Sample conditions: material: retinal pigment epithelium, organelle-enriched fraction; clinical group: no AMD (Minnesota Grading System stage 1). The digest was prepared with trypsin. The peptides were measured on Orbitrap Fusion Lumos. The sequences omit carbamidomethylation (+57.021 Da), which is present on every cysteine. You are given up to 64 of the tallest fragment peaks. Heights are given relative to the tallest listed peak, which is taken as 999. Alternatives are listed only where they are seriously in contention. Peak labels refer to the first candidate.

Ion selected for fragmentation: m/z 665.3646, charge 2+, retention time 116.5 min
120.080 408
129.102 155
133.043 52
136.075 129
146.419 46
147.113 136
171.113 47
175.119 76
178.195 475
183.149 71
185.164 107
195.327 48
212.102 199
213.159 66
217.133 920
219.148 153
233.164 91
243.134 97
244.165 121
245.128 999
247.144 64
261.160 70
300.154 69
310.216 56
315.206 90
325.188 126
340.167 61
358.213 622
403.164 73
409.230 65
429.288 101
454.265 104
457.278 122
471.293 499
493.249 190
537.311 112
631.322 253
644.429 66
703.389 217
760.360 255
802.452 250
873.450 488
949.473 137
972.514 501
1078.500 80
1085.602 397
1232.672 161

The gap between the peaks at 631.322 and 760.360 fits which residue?
The interval measures 129.038 and matches glutamate (E), residue mass 129.043.

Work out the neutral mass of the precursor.
1328.715 Da, calculated as (m/z − 1.00728) × 2.

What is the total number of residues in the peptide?
Residue count: 11.

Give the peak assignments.
y1 +K 147.11 | y4 +PNL 471.29 | y5 +C 631.32 | y6 +E 760.36 | y7 +L 873.45 | y8 +V 972.51 | y9 +L 1085.60 | y10 +F 1232.67 | b2 +PF 245.13 | b3 +L 358.21 | b4 +V 457.28 | y1-H2O 129.10 | y4-NH3 454.27 | a2 217.13 | a4 429.29 | int. LV-CO 185.16 | int. PN 212.10 | int. LV 213.16 | int. FL-CO 233.16 | int. LE 243.13 | int. FL 261.16 | int. PNL 325.19 | int. LEC 403.16 | imm. F 120.08 | imm. C(cam) 133.04

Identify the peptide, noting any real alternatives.
PFLVLECPNLK (very high, 99%)